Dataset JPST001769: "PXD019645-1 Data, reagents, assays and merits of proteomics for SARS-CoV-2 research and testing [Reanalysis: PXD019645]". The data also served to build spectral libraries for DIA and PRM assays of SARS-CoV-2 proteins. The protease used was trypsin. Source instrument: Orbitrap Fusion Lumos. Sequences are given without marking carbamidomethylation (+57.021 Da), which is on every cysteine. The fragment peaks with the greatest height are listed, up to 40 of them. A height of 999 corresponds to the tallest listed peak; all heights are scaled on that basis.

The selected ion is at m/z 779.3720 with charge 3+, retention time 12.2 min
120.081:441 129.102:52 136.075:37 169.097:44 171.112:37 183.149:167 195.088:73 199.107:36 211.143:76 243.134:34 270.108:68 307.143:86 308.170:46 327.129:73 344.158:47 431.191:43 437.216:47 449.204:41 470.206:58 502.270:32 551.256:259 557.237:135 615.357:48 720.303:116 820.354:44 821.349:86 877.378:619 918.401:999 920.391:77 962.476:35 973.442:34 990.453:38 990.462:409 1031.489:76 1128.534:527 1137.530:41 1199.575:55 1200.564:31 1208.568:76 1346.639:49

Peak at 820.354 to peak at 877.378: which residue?
The spacing of 57.024 matches glycine (G), whose residue mass is 57.021.

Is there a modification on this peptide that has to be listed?
No, there is none to report.

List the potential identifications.
  GHIENPGDGLFAPLPTYSYCK (0.99)

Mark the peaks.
[(120.081, "F immonium"), (129.102, "y1-H2O"), (136.075, "Y immonium"), (169.097, "internal AP"), (171.112, "internal GL"), (183.149, "internal PL-CO"), (195.088, "b2"), (199.107, "internal PT"), (211.143, "internal PL"), (243.134, "internal IE"), (270.108, "internal PGD"), (307.143, "y2"), (308.170, "b3"), (327.129, "internal PGDG"), (437.216, "b4"), (449.204, "internal PTYS"), (470.206, "y3"), (551.256, "b5"), (557.237, "y4"), (720.303, "y5"), (820.354, "b8"), (821.349, "y6"), (877.378, "b9"), (918.401, "y7"), (973.442, "b10-NH3"), (990.462, "b10"), (1031.489, "y8"), (1128.534, "y9"), (1137.530, "b11"), (1199.575, "y10"), (1208.568, "b12"), (1346.639, "y11")]